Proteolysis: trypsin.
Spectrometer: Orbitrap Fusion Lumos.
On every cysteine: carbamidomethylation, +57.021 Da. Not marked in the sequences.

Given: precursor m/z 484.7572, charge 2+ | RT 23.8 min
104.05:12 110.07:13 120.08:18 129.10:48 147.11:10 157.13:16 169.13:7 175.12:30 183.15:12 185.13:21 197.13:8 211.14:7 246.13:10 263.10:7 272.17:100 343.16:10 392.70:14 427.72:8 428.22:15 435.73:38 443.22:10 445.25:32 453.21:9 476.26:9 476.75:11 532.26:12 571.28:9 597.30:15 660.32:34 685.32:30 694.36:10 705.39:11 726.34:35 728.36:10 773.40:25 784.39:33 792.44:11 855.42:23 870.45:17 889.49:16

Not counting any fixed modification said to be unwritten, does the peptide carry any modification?
None to report.

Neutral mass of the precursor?
967.500 Da, obtained as 2 × (m/z − 1.00728).

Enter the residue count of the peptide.
The peptide is 8 residues long.

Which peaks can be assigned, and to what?
ion	m/z
imm. M	104.05
imm. H	110.07
a2	157.13
y1	175.12
b2	185.13
y5++	343.16
y6++	392.70
y7++	428.22
y3	443.22
y4	571.28
y5	685.32
y6	784.39
y7	855.42

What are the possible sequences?
IAVNQHMR (99%)

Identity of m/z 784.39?
m/z: 784.39 | Ion: y6 | Description: the last 6 residues (VNQHMR), charge 1+